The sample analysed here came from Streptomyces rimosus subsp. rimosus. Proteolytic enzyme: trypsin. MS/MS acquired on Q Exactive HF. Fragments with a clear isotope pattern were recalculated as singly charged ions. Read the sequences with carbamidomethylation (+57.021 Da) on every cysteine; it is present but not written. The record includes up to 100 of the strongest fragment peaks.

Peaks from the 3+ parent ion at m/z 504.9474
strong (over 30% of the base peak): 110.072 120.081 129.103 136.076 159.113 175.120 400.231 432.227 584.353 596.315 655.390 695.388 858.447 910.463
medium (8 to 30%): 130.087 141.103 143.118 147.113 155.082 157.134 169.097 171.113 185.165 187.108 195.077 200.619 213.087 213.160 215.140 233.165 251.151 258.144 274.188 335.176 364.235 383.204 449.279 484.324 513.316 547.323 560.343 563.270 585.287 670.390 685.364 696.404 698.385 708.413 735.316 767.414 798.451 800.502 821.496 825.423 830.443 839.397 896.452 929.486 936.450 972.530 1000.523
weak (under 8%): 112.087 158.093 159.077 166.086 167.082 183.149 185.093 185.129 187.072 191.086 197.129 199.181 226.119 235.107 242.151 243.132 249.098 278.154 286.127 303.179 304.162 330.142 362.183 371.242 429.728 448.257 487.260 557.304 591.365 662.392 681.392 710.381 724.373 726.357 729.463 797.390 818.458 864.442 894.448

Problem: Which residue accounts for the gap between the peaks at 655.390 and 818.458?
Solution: Here the gap is 163.068, a match for tyrosine (Y) with its residue mass of 163.063.

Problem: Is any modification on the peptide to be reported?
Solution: No, none to report.

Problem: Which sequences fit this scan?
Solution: AVRPGDVYAALPGAR (0.99)

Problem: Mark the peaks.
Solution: 112.087 = R-NH3 immonium, 136.076 = Y immonium, 143.118 = a2, 158.093 = y1-NH3, 171.113 = b2, 175.120 = y1, 200.619 = y4^2, 226.119 = int. PGA, 303.179 = y3, 383.204 = y4-NH3, 400.231 = y4, 429.728 = b8^2, 513.316 = y5, 557.304 = b11^2, 584.353 = y6, 596.315 = b6, 655.390 = y7, 695.388 = b7, 818.458 = y8, 858.447 = b8, 929.486 = b9, 972.530 = a10, 1000.523 = b10

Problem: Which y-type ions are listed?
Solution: y1, y3, y4, y5, y6, y7 and y8.

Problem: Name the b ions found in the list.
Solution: b2, b6, b7, b8, b9, b10 and b11.

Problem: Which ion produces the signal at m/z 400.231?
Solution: It is y4 at m/z 400.231: the last 4 residues (PGAR), charge 1+.

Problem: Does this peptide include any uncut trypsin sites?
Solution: Count: 0.